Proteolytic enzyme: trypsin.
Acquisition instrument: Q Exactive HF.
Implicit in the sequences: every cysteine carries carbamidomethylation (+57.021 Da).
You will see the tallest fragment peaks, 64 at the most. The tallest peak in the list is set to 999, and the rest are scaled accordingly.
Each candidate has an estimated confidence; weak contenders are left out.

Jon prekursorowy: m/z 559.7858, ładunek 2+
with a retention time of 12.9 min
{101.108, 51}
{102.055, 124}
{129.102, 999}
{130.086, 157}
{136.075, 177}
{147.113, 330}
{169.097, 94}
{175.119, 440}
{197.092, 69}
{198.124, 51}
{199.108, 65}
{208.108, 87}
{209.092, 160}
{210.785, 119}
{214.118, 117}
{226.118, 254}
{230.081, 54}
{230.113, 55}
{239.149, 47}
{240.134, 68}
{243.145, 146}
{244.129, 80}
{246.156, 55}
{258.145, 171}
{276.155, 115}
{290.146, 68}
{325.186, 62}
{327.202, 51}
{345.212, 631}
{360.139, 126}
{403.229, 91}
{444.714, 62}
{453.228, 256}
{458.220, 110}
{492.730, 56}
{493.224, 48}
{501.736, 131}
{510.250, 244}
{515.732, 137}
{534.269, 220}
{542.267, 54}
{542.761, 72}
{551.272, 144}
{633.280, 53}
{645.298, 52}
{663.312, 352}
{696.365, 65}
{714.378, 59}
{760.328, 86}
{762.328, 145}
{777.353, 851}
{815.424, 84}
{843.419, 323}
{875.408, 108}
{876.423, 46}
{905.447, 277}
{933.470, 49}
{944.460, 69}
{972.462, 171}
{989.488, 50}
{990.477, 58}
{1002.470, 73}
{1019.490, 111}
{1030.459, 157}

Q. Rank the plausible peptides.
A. VNKNEMIDR
Match confidence: 99%

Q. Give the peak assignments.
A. 175.119 y1, 290.146 y2, 403.229 y3, 534.269 y4, 663.312 y5, 777.353 y6, 905.447 y7, 453.228 y7^2, 1019.490 y8, 510.250 y8^2, 214.118 b2, 645.298 y5-H2O, 760.328 y6-NH3, 444.714 y7-NH3^2, 1002.470 y8-NH3, 501.736 y8-NH3^2, 197.092 b2-NH3, 325.186 b3-NH3, 551.272 precursor-NH3^2, 101.108 imm. K, 102.055 imm. E

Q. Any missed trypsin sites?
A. No cut occurred after K3, so the count is 1.

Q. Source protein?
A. Uncharacterized protein LOC116296163 isoform X1 (LOC116296163, A0A6P8I4Z4, Actinia tenebrosa), residues 335 to 343.

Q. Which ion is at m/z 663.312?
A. m/z 663.312, ion y5, the last 5 residues (EMIDR), charge 1+.